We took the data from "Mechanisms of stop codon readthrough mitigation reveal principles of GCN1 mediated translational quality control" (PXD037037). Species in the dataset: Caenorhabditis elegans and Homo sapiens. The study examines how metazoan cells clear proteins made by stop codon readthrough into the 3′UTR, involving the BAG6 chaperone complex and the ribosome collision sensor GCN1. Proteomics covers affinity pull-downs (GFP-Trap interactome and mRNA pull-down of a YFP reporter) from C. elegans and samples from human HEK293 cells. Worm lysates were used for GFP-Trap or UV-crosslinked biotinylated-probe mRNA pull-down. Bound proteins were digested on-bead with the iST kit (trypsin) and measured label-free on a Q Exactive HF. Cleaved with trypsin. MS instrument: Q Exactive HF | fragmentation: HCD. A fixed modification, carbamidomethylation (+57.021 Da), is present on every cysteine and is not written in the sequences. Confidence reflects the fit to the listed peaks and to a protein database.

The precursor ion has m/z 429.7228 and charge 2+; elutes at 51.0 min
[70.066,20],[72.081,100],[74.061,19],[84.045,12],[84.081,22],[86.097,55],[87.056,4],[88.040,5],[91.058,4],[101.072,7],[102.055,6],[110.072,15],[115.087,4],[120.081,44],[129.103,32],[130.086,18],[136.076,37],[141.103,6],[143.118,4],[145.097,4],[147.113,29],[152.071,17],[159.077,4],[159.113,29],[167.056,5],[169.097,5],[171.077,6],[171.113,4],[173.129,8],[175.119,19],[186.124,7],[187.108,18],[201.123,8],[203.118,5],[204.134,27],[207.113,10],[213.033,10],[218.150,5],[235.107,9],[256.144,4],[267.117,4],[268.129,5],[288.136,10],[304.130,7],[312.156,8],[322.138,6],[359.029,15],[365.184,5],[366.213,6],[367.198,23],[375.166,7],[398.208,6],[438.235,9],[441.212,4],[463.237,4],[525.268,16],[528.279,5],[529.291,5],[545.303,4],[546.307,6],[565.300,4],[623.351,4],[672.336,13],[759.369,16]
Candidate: VSFSAYGK (99%)
PTMs: none; Molecular formula: C40H59N9O12; Calculated mass: 857.4283 Da; Bond coverage: 7 of 7; Protein match: Nicotinic receptor-associated protein 4 (nra-4, H2KYE0); Location: 877-884; Neutral mass: 857.431 Da
Fragment assignments: V immonium 72.081 | K-NH3 immonium 84.081 | F immonium 120.081 | y1-H2O 129.103 | y1-NH3 130.086 | Y immonium 136.076 | y1 147.113 | int SA 159.077 | a2 159.113 | b2-H2O 169.097 | y2-H2O 186.124 | b2 187.108 | y2 204.134 | int SF-CO 207.113 | int SF 235.107 | int SFS-H2O 304.130 | int SFS 322.138 | y3 367.198 | y4 438.235 | y5 525.268 | y6 672.336 | y7 759.369